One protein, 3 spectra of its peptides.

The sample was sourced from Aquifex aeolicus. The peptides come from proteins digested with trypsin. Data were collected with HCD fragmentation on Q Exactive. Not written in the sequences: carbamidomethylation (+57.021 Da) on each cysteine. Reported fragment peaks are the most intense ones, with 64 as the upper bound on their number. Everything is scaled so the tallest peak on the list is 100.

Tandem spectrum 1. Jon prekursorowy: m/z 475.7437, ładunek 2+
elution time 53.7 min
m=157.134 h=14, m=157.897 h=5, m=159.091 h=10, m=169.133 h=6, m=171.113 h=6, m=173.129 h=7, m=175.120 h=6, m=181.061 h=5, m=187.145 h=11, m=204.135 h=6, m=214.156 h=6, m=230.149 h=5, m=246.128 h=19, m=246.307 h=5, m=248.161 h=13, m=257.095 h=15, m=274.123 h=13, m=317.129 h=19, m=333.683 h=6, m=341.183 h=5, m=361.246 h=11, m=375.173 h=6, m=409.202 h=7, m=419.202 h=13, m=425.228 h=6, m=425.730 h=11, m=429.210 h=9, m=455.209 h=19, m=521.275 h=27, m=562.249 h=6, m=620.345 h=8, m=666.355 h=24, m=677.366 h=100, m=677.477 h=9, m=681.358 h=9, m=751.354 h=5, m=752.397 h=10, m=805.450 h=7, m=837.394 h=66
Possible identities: {"LCGVCLTK": "almost certain, 99%"}
Explained peaks: 230.15 -> y2-H2O | 246.13 -> a2 | 248.16 -> y2 | 274.12 -> b2 | 317.13 -> int(CGV) | 361.25 -> y3 | 375.17 -> int(CLT) | 419.20 -> y7++ | 521.28 -> y4 | 620.35 -> y5 | 677.37 -> y6 | 837.39 -> y7

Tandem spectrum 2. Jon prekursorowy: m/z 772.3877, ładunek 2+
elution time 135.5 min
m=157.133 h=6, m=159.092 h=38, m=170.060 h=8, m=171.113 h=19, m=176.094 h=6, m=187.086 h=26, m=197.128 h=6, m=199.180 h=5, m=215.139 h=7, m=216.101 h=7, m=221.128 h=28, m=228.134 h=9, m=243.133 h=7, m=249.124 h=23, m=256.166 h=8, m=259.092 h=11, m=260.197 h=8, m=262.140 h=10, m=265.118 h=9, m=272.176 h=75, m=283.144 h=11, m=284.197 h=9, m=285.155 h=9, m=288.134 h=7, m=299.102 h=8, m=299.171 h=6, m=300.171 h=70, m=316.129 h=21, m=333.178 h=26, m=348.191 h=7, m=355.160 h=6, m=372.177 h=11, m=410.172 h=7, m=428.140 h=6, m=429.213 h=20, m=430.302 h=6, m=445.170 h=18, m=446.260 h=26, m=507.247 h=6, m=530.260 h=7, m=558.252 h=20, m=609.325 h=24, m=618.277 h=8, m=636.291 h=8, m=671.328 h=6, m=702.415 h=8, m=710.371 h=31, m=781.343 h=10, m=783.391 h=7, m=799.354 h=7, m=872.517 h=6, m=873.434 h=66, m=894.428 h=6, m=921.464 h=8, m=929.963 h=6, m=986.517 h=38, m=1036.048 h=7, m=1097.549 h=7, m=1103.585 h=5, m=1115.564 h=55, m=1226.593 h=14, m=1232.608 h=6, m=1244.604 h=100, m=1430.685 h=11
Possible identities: {"IWEEIYTYIADK": "almost certain, 99%"}
Explained peaks: 159.09 -> immonium W | 215.14 -> int(EI-CO) | 243.13 -> int(EI) | 259.09 -> int(EE) | 262.14 -> y2 | 265.12 -> int(YT) | 272.18 -> a2 | 288.13 -> int(WE-CO) | 300.17 -> b2 | 316.13 -> int(WE) | 333.18 -> y3 | 348.19 -> int(YIA) | 372.18 -> int(EEI) | 429.21 -> b3 | 445.17 -> int(WEE) | 446.26 -> y4 | 507.25 -> int(EIYT) | 530.26 -> a4 | 558.25 -> b4 | 609.33 -> y5 | 710.37 -> y6 | 873.43 -> y7 | 986.52 -> y8 | 1097.55 -> y9-H2O | 1115.56 -> y9 | 1226.59 -> y10-H2O | 1244.60 -> y10 | 1430.69 -> y11

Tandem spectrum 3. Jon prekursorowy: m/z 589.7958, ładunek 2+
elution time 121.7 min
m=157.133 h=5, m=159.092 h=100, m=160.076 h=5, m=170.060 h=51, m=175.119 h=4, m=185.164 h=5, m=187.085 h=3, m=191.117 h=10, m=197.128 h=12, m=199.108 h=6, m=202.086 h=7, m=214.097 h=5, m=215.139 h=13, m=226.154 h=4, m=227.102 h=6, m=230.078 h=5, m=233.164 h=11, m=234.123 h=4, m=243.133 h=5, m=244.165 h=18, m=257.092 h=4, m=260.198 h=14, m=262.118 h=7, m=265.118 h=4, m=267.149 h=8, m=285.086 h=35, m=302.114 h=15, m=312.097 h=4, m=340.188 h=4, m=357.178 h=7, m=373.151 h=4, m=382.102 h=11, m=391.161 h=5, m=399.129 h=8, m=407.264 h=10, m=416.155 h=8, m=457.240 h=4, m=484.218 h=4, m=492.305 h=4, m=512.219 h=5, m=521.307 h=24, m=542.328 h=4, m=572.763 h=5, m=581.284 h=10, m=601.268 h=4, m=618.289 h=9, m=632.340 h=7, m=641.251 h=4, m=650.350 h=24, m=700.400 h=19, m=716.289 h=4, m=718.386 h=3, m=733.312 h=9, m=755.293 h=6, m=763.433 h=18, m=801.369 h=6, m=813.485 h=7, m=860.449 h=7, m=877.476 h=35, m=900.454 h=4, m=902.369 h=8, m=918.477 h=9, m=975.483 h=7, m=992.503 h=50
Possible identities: {"WDNLENFIK": "almost certain, 99%"}
Explained peaks: 159.09 -> immonium W | 215.14 -> int(LE-CO) | 230.08 -> int(DN) | 234.12 -> int(NF-CO) | 243.13 -> int(LE) | 260.20 -> y2 | 262.12 -> int(NF) | 302.11 -> b2 | 357.18 -> int(NLE) | 373.15 -> int(ENF-H2O) | 391.16 -> int(ENF) | 399.13 -> b3-NH3 | 407.26 -> y3 | 416.16 -> b3 | 512.22 -> b4-NH3 | 521.31 -> y4 | 581.28 -> precursor-NH3++ | 632.34 -> y5-H2O | 641.25 -> b5-NH3 | 650.35 -> y5 | 755.29 -> b6-NH3 | 763.43 -> y6 | 860.45 -> y7-NH3 | 877.48 -> y7 | 902.37 -> b7-NH3 | 975.48 -> y8-NH3 | 992.50 -> y8

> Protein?
GGDEF domain-containing protein (aq_387, O66708).

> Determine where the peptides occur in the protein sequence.
IWEEIYTYIADK (92-103), LCGVCLTK (223-230), WDNLENFIK (497-505).

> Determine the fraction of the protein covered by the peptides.
Covered: 29 of 621 residues = 5%.